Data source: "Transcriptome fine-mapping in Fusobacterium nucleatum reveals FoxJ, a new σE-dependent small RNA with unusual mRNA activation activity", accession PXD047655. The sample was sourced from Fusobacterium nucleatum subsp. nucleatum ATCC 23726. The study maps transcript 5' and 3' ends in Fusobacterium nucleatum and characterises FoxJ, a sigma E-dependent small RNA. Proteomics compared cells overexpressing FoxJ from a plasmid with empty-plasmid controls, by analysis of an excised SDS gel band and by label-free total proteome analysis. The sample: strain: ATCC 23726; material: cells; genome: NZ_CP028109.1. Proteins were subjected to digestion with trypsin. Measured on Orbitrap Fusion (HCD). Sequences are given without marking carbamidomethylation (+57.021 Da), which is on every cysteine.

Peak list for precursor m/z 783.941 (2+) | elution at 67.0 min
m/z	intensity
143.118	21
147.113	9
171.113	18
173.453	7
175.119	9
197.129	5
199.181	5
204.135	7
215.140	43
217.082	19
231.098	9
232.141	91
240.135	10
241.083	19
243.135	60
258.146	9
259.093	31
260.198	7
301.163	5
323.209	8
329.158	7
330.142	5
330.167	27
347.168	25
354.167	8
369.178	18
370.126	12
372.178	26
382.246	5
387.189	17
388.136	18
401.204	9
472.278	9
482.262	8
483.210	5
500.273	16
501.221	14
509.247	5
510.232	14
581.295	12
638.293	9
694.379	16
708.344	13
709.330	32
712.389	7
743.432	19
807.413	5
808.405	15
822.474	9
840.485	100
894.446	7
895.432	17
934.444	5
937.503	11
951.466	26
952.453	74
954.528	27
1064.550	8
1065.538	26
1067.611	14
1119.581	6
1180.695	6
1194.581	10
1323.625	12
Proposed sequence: AVSELINPPKEELK (0.99)
Mods: none; Theoretical neutral mass: 1565.8665 Da; Share of listed intensity explained: 38%; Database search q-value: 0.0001; Organism: Fusobacterium nucleatum; Stretches of unproven order: A1-V2, P9-E12
Labelled peaks: 143.118 (a(2)) | 147.113 (y(1)) | 171.113 (b(2)) | 240.135 (b(3)-H2O) | 258.146 (b(3)) | 260.198 (y(2)) | 323.209 (int(PPK)) | 330.167 (int(SEL)) | 354.167 (int(EEL-H2O)) | 369.178 (b(4)-H2O) | 372.178 (int(EEL)) | 387.189 (b(4)) | 472.278 (a(5)) | 482.262 (b(5)-H2O) | 500.273 (b(5)) | 581.295 (int(PPKEE)) | 694.379 (int(PPKEEL)) | 743.432 (y(6)) | 822.474 (y(7)-H2O) | 840.485 (y(7)) | 937.503 (y(8)-NH3) | 954.528 (y(8)) | 1067.611 (y(9)) | 1180.695 (y(10))